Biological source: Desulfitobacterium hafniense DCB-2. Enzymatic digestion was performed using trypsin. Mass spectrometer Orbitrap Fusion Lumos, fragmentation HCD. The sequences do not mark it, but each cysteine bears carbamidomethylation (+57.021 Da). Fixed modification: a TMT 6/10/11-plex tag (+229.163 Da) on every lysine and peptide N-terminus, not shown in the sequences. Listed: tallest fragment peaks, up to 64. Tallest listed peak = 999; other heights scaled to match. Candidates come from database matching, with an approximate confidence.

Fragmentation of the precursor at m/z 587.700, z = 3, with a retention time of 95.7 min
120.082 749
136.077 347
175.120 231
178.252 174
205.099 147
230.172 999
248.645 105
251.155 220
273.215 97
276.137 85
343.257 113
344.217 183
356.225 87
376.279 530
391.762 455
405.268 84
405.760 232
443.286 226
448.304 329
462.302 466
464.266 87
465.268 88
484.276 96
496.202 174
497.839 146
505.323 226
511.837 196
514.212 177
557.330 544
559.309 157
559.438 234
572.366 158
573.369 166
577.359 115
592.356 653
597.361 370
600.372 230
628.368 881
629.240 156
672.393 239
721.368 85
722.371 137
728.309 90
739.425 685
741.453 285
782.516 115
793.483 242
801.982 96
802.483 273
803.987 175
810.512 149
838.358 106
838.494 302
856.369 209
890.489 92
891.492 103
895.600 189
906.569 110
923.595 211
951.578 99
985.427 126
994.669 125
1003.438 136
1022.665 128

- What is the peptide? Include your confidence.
    DRLPVLVFSEK - very strong

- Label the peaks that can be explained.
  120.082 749 imm(F)
136.077 347 ?
175.120 231 ?
178.252 174 ?
205.099 147 ?
230.172 999 cleaved tag
248.645 105 ?
251.155 220 b2^2+
273.215 97 ?
276.137 85 ?
343.257 113 ?
344.217 183 ?
356.225 87 b4^2+
376.279 530 y1
391.762 455 ?
405.268 84 ?
405.760 232 b5^2+
443.286 226 ?
448.304 329 ?
462.302 466 b6^2+
464.266 87 ?
465.268 88 ?
484.276 96 b2-NH3
496.202 174 ?
497.839 146 ?
505.323 226 y2
511.837 196 b7^2+
514.212 177 ?
557.330 544 ?
559.309 157 ?
559.438 234 ?
572.366 158 ?
573.369 166 ?
577.359 115 ?
592.356 653 y3
597.361 370 b3-NH3
600.372 230 ?
628.368 881 ?
629.240 156 ?
672.393 239 ?
721.368 85 ?
722.371 137 ?
728.309 90 ?
739.425 685 y4
741.453 285 ?
782.516 115 a5
793.483 242 b5-NH3
801.982 96 ?
802.483 273 ?
803.987 175 ?
810.512 149 b5
838.358 106 ?
838.494 302 y5
856.369 209 ?
890.489 92 ?
891.492 103 ?
895.600 189 a6
906.569 110 b6-NH3
923.595 211 b6
951.578 99 y6
985.427 126 ?
994.669 125 a7
1003.438 136 ?
1022.665 128 b7

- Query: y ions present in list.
  y1, y2, y3, y4, y5 and y6.

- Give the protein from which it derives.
  RQC domain-containing protein (Dhaf_3918, B8FSE5), residues 97 to 107.

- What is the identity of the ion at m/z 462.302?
  For m/z 462.302, the assignment is b6^2+: the first 6 residues (DRLPVL), charge 2+.

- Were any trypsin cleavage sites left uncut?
  No cut occurred after R2, so the count is 1.